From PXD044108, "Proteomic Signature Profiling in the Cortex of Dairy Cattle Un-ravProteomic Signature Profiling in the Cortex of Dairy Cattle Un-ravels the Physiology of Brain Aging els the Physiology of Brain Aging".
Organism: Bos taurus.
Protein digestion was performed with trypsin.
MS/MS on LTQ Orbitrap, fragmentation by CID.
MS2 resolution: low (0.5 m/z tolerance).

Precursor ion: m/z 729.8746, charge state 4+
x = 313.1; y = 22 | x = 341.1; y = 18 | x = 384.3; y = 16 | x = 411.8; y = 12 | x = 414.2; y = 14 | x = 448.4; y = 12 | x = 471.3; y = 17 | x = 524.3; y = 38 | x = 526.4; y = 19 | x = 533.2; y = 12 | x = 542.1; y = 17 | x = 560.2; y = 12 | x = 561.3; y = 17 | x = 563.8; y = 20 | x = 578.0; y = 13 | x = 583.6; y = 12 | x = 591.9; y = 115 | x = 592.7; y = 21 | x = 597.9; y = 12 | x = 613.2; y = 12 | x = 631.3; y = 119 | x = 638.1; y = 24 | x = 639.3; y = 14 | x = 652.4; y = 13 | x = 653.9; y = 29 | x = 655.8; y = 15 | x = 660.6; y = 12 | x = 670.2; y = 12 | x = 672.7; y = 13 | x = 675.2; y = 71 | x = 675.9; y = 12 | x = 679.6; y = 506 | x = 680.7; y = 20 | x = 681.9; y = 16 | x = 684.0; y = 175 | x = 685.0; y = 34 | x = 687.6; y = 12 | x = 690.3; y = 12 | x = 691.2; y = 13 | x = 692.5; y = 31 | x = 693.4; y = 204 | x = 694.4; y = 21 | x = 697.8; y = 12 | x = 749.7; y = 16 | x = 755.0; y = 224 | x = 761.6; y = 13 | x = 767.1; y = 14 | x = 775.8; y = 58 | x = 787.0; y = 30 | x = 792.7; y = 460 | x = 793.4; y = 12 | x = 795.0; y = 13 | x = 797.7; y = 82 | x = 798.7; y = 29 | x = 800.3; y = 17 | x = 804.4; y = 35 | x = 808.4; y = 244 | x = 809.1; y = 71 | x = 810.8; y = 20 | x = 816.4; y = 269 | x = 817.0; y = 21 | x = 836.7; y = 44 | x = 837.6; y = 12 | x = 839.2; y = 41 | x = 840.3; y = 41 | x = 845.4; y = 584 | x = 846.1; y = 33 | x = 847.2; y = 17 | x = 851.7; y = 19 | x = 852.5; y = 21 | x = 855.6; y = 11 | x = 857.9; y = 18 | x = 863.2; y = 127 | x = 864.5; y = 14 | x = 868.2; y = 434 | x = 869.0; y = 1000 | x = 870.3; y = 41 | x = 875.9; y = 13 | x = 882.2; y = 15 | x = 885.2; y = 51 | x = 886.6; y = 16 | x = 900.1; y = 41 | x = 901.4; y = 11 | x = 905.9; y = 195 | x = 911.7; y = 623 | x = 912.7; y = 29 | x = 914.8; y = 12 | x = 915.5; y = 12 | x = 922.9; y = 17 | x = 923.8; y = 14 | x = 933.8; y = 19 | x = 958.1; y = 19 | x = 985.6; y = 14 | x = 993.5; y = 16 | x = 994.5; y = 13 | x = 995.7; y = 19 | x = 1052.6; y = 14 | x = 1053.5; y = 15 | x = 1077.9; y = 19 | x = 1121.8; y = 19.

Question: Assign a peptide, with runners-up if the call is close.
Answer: ALQASALNAWRGQQDNAGAATEEFIKR (almost certain)

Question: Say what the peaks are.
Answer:
313.1: b3
524.3: b6-H2O
591.9: b11++
631.3: y17+++
653.9: y12++
692.5: y5
693.4: y18+++
755.0: y20+++
792.7: y21+++
797.7: b15-NH3++
804.4: y6-NH3
816.4: y22+++
845.4: y23+++
863.2: b16++
868.2: y16++
869.0: y24+++
911.7: y25+++

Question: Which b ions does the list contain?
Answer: b3, b11 and b16.

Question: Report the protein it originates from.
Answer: Fructose-bisphosphate aldolase (ALDOC, A0A3S5ZPB0), residues 451 to 477.

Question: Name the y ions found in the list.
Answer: y5, y12, y16, y17, y18, y20, y21, y22, y23, y24 and y25.

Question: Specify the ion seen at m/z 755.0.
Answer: m/z 755.0 is labelled y20+++, which refers to the last 20 residues (NAWRGQQDNAGAATEEFIKR), charge 3+.